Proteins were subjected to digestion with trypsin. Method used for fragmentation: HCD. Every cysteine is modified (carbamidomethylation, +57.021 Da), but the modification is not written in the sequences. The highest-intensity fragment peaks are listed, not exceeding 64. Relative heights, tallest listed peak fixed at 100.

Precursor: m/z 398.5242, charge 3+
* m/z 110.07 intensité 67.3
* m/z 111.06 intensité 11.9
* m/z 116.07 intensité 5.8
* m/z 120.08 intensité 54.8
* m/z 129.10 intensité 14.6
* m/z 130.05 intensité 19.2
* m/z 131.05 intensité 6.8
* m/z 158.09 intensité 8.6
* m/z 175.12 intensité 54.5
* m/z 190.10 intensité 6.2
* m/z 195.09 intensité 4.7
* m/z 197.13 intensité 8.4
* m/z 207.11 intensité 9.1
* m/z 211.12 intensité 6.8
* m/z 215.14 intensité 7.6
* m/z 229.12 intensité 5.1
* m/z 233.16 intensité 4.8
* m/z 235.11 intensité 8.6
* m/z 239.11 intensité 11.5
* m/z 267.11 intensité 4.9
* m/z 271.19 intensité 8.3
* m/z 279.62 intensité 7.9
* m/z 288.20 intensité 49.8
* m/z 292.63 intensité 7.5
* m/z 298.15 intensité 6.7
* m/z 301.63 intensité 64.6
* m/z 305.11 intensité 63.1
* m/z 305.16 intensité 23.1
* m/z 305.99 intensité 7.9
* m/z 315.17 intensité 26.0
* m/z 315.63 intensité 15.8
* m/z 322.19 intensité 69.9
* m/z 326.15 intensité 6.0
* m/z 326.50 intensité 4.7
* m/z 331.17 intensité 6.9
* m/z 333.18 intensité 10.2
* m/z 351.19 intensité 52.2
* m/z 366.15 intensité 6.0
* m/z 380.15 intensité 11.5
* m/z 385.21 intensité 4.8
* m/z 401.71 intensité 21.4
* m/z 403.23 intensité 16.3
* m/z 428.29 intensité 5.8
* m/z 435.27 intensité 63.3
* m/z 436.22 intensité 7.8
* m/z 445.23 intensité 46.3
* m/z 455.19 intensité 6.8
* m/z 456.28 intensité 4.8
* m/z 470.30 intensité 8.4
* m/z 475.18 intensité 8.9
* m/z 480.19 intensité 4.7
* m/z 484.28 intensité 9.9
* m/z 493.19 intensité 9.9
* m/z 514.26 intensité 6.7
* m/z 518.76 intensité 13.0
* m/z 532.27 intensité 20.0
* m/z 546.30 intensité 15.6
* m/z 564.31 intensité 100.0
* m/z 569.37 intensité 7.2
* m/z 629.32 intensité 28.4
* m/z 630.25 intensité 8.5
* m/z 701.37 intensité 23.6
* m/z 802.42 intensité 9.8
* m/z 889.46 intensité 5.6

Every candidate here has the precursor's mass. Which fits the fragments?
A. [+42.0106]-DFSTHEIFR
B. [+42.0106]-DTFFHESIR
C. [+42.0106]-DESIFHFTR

(A)

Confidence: confident
Annotation: 175.12 = y1; 322.19 = y2; 435.27 = y3; 564.31 = y4; 701.37 = y5; 351.19 = y5^2; 802.42 = y6; 401.71 = y6^2; 889.46 = y7; 445.23 = y7^2; 518.76 = y8^2; 305.11 = b2; 493.19 = b4; 630.25 = b5; 315.63 = b5^2; 380.15 = b6^2; 158.09 = y1-NH3; 305.16 = y2-NH3; 546.30 = y4-H2O; 436.22 = y7-H2O^2; 475.18 = b4-H2O; 130.05 = a1; 207.11 = FS-CO internal; 211.12 = TH-CO internal; 235.11 = FS internal; 239.11 = TH internal; 267.11 = HE internal; 326.15 = STH internal; 455.19 = STHE internal; 110.07 = imm. H; 120.08 = imm. F